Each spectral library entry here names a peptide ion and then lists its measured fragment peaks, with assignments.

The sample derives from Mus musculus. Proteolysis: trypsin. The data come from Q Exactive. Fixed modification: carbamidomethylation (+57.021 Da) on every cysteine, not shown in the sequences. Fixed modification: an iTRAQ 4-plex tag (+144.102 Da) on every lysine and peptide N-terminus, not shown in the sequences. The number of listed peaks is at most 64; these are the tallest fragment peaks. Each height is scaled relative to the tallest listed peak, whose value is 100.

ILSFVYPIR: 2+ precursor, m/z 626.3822
994.572,100 <y8>
1107.656,85
881.488,61 <y7>
145.108,46 <intact tag>
368.229,41 <y3-17>
175.119,36 <y1>
362.252,33
136.076,30 <Y immonium>
291.215,29
258.193,24 <b1>
794.457,23 <y6>
671.385,23
120.081,18 <F immonium>
385.255,18 <y3>
647.388,18 <y5>
580.332,17
183.149,17 <internal-PI-28>
615.851,17
587.368,16 <b4-18>
704.448,16 <b5>
548.319,15 <y4>
531.293,14 <y4-17>
230.198,14 <a1>
440.299,13 <b3-18>
804.388,12
348.236,12
605.379,11 <b4>
651.370,11
458.310,11 <b3>
211.144,10 <internal-PI>
803.385,9
110.071,9
449.284,9
526.279,8
371.277,7 <b2>
334.176,7 <internal-SFV>
634.369,7
471.305,7
145.114,7
263.139,6 <internal-VY>
330.182,6 <internal-LSF-18>
431.249,6
159.092,6
577.384,6 <a4>
557.343,5
271.176,5 <y2-17>
797.362,5
235.108,5 <internal-SF>
447.261,5 <internal-LSFV>
543.326,5
158.092,5 <y1-17>
690.346,5
461.321,5
523.312,4
534.301,4
1089.645,4
976.562,4 <y8-18>
867.512,4 <b6>
390.284,4
419.266,4
348.192,4 <internal-LSF>
615.351,4
614.849,4
486.305,3
How sure: 99%